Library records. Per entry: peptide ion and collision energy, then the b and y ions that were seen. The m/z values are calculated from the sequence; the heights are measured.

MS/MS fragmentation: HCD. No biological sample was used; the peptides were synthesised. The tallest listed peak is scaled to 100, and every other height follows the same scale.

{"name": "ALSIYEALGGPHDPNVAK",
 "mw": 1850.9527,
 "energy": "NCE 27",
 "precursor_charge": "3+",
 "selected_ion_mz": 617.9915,
 "productMz": [147.113, 159.113, 185.128, 218.150, 272.160, 496.251, 528.314, 552.793, 588.312, 652.833, 734.365, 790.907, 834.423, 877.453, 934.474, 991.496, 1104.580, 1175.617],
 "abundance": [9, 3, 31, 6, 12, 6, 28, 9, 19, 22, 100, 16, 88, 12, 6, 16, 6, 3],
 "assignment": ["y1", "y3²⁺", "b2", "y2", "b3", "y10²⁺", "y5", "y11²⁺", "y12²⁺", "y13²⁺", "y14²⁺", "y15²⁺", "y16²⁺", "y8", "y9", "y10", "y11", "y12"]}

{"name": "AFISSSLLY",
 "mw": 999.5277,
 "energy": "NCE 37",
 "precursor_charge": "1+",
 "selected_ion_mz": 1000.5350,
 "productMz": [182.081, 219.113, 295.165, 332.197, 419.229, 506.261, 593.293],
 "abundance": [2, 100, 9, 40, 31, 3, 4],
 "assignment": ["y1", "b2", "y2", "b3", "b4", "b5", "b6"]}

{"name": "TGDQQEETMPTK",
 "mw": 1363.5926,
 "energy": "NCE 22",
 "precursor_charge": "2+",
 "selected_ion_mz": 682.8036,
 "productMz": [147.113, 159.076, 248.160, 274.103, 345.213, 402.162, 476.254, 482.226, 530.221, 546.255, 577.301, 603.769, 632.280, 659.263, 706.344, 788.306, 835.387, 889.353, 963.445, 1020.394, 1091.504, 1117.447, 1206.531, 1218.494, 1263.552],
 "abundance": [7, 5, 5, 10, 100, 18, 21, 1, 16, 13, 18, 17, 7, 9, 22, 8, 39, 9, 31, 29, 7, 1, 6, 4, 2],
 "assignment": ["y1", "b2", "y2", "b3", "y3", "b4", "y4", "y8²⁺", "b5", "y9²⁺", "y5", "y10²⁺", "y11²⁺", "b6", "y6", "b7", "y7", "b8", "y8", "b9", "y9", "b10", "y10", "b11", "y11"]}

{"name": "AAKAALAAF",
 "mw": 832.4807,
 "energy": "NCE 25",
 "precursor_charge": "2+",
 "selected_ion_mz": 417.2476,
 "productMz": [143.081, 166.086, 237.123, 271.176, 299.190, 308.160, 334.708, 342.214, 413.251, 526.335, 597.372, 668.409, 691.414, 762.451],
 "abundance": [4, 100, 29, 2, 5, 2, 2, 6, 11, 34, 64, 49, 6, 1],
 "assignment": ["b2", "y1", "y2", "b3", "b7²⁺", "y3", "b8²⁺", "b4", "b5", "b6", "b7", "b8", "y7", "y8"]}

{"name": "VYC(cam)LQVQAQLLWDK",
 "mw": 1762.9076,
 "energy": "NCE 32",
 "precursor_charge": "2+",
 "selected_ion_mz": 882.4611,
 "productMz": [147.113, 262.140, 263.139, 423.170, 448.219, 536.254, 561.303, 664.312, 674.387, 763.381, 802.446, 873.483, 1001.541, 1100.610, 1203.619, 1228.668, 1341.753, 1501.783],
 "abundance": [31, 51, 46, 100, 83, 11, 48, 20, 41, 9, 22, 45, 60, 76, 4, 56, 37, 23],
 "assignment": ["y1", "y2", "b2", "b3", "y3", "b4", "y4", "b5", "y5", "b6", "y6", "y7", "y8", "y9", "b10", "y10", "y11", "y12"]}

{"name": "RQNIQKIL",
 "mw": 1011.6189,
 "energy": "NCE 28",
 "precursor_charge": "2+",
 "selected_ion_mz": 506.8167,
 "productMz": [132.102, 245.186, 256.651, 285.167, 320.680, 373.281, 384.727, 399.210, 441.269, 512.294, 640.353, 768.448],
 "abundance": [2, 12, 2, 1, 2, 6, 7, 4, 100, 21, 69, 48],
 "assignment": ["y1", "y2", "b4²⁺", "b2", "b5²⁺", "y3", "b6²⁺", "b3", "b7²⁺", "b4", "b5", "b6"]}

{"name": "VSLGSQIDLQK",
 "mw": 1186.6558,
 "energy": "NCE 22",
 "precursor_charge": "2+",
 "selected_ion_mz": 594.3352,
 "productMz": [147.113, 187.108, 275.171, 300.192, 357.213, 388.255, 416.232, 501.285, 503.282, 544.801, 572.304, 616.366, 685.388, 744.425, 800.415, 831.457, 888.479, 1001.563, 1041.557, 1088.595],
 "abundance": [13, 29, 8, 5, 8, 8, 3, 100, 18, 32, 5, 16, 5, 11, 3, 16, 53, 21, 3, 11],
 "assignment": ["y1", "b2", "y2", "b3", "b4", "y3", "y7²⁺", "y9²⁺", "y4", "y10²⁺", "b6", "y5", "b7", "y6", "b8", "y7", "y8", "y9", "b10", "y10"]}